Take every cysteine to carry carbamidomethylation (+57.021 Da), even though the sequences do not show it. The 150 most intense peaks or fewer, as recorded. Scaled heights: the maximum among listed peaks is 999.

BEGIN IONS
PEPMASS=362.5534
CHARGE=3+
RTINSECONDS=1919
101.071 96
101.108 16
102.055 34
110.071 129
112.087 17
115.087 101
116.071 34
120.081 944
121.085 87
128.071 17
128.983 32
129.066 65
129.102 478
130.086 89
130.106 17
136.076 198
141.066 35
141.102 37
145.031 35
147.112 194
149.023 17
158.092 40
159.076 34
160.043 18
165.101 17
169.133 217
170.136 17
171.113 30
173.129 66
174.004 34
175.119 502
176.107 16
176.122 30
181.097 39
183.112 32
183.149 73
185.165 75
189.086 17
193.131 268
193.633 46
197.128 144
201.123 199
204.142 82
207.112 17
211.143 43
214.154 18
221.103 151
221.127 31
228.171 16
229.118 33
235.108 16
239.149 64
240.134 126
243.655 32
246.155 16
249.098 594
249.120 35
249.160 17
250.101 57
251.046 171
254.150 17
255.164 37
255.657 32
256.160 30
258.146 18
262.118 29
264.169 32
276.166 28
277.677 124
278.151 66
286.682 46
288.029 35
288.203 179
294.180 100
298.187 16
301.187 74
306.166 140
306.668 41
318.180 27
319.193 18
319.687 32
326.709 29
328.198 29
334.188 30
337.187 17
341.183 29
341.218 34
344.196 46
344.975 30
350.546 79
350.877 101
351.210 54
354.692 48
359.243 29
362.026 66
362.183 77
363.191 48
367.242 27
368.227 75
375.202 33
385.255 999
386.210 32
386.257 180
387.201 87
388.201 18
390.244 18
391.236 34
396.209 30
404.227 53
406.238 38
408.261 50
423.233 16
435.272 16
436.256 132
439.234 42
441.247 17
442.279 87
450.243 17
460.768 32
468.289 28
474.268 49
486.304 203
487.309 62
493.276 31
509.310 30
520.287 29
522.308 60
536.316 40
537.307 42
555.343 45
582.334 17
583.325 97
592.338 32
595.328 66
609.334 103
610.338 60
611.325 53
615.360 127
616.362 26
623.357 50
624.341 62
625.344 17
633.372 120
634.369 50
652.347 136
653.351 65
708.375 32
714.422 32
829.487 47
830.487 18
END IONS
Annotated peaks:
175.119 → y1
288.203 → y2
385.255 → y3
193.131 → y3(2+)
486.304 → y4
243.655 → y4(2+)
633.372 → y5
829.487 → y7
158.092 → y1-NH3
367.242 → y3-H2O
368.227 → y3-NH3
468.289 → y4-H2O
615.360 → y5-H2O
714.422 → y6-H2O
239.149 → b2-H2O
240.134 → b2-NH3
120.081 → b2-H2O(2+)
337.187 → b3-NH3
435.272 → b4-H2O
436.256 → b4-NH3
582.334 → b5-H2O
583.325 → b5-NH3
101.071 → a1
169.133 → internal-PV-CO
183.149 → internal-PL-CO
197.128 → internal-PV
211.143 → internal-PL
344.196 → internal-PVF
101.108 → Imm-K
112.087 → Imm-R-NH3
170.136 → internal-PV-CO isotope
176.122 → y1 isotope
193.633 → y3(2+) isotope
386.257 → y3 isotope
487.309 → y4 isotope
616.362 → y5-H2O isotope
830.487 → y7 isotope
ID: QKPVFTPLR (prob. 99%)
Chemical formula: C51H84N14O12
Precursor error: -0.9 ppm
Protein's organism: Homo sapiens
Neutral mass: 1084.638 Da
Residues the ladder does not order: Q1-K2, P3-V4

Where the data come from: Biological source: Homo sapiens. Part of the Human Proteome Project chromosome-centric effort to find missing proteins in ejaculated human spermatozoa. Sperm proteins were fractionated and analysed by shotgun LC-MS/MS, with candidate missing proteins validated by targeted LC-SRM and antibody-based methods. Conditions of this sample: material: ejaculated spermatozoa. Protease used: trypsin. Fragment ions were generated by HCD.